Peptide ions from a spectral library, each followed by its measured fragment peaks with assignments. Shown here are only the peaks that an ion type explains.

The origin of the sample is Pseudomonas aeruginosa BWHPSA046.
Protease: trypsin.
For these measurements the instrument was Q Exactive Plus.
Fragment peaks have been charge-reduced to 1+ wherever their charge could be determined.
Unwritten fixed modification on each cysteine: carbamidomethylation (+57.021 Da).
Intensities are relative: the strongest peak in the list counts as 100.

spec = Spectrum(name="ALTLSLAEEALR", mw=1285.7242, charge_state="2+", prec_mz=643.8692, msms=[(102.055,6,"E immonium"),(157.134,28,"a2"),(158.093,5,"y1-NH3"),(173.129,7,"internal LS-CO"),(175.119,32,"y1"),(183.112,3,"internal LS-H2O"),(185.128,34,"b2"),(187.144,25,"internal LT-CO"),(201.124,5,"internal LS"),(215.139,10,"internal LT"),(268.165,27,"b3-H2O"),(286.175,36,"b3"),(288.202,6,"y2"),(302.171,3,"internal TLS"),(381.248,6,"b4-H2O"),(468.282,5,"b5-H2O"),(488.282,12,"y4"),(617.326,12,"y5"),(688.359,44,"y6"),(801.443,26,"y7"),(870.473,4,"y8-H2O"),(888.477,100,"y8"),(1001.559,32,"y9"),(1102.597,30,"y10")])
Reliability: very strong

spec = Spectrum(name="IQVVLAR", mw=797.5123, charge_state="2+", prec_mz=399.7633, msms=[(72.081,13,"V immonium"),(84.045,4,"Q-NH3 immonium"),(86.097,100,"L/I immonium"),(101.072,3,"Q immonium"),(112.087,1,"R-NH3 immonium"),(158.092,3,"y1-NH3"),(175.119,17,"y1"),(214.155,5,"a2"),(225.123,9,"b2-NH3"),(229.131,2,"y2-NH3"),(229.657,1,"y4++"),(242.149,16,"b2"),(246.156,2,"y2"),(341.216,3,"b3"),(359.240,5,"y3"),(458.308,14,"y4"),(557.376,48,"y5"),(668.409,8,"y6-NH3"),(685.433,8,"y6")])
Reliability: very strong

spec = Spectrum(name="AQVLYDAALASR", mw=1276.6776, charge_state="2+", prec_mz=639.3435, msms=[(101.071,6,"Q immonium"),(115.088,2,"internal AA-CO"),(136.076,37,"Y immonium"),(143.081,3,"internal AA"),(157.133,6,"internal AL-CO"),(172.108,4,"a2"),(175.119,23,"y1"),(183.076,15,"b2-NH3"),(185.128,2,"internal AL"),(185.165,6,"internal VL-CO"),(200.103,100,"b2"),(200.140,2,"internal QV-CO"),(213.160,7,"internal VL"),(228.135,2,"internal QV"),(271.178,3,"a3"),(282.143,7,"b3-NH3"),(299.171,39,"b3"),(333.189,10,"y3"),(446.272,4,"y4"),(517.312,3,"y5"),(588.346,26,"y6"),(703.375,37,"y7"),(866.434,73,"y8"),(979.521,71,"y9"),(1078.585,61,"y10")])
Reliability: very strong